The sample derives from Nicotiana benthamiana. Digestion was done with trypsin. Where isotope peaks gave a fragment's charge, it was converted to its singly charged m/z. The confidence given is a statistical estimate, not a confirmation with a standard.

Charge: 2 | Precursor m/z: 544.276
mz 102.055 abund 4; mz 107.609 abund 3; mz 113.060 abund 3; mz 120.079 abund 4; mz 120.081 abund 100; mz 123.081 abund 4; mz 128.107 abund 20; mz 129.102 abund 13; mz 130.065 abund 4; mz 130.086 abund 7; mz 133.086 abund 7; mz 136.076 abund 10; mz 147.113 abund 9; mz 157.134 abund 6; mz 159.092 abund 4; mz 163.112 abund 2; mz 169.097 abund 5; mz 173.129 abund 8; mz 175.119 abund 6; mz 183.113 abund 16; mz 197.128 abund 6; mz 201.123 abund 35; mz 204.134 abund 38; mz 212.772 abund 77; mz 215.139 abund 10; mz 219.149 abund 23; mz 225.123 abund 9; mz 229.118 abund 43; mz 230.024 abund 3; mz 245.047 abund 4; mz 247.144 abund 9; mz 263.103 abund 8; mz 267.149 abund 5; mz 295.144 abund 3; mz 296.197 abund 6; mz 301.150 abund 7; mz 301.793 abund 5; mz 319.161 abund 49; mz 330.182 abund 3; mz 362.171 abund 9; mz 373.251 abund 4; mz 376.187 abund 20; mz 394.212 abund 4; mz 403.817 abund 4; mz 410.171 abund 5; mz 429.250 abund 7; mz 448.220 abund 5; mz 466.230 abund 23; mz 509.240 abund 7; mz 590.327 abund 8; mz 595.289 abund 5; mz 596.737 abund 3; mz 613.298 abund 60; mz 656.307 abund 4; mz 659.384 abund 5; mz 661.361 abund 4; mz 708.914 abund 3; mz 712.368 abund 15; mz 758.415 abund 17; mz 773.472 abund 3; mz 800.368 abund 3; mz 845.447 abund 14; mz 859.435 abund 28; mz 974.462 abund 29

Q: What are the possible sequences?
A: {"IDFVFFN(deam)GK": 0.99}

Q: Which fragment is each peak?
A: 120.081 -> imm F, 613.298 -> y5, 319.161 -> y3, 229.118 -> b2, 204.134 -> y2, 201.123 -> a2, 974.462 -> y8, 859.435 -> y7, 466.230 -> y4, 219.149 -> int. FV-CO, 376.187 -> b3, 712.368 -> y6, 129.102 -> y1-H2O, 247.144 -> int. FV, 362.171 -> int. DFV, 147.113 -> y1, 263.103 -> int. DF, 130.086 -> y1-NH3, 301.150 -> y3-H2O, 509.240 -> int. DFVF, 448.220 -> y4-H2O, 410.171 -> int. FFN(deam), 267.149 -> int. FF-CO, 394.212 -> int. FVF, 295.144 -> int. FF

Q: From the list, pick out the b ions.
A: b2 and b3.

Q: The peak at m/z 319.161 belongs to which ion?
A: You are looking at y3 at m/z 319.161, which corresponds to the last 3 residues (NGK), charge 1+.

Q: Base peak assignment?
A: Ion: imm F. m/z: 120.081. Corresponds to the immonium ion of phenylalanine.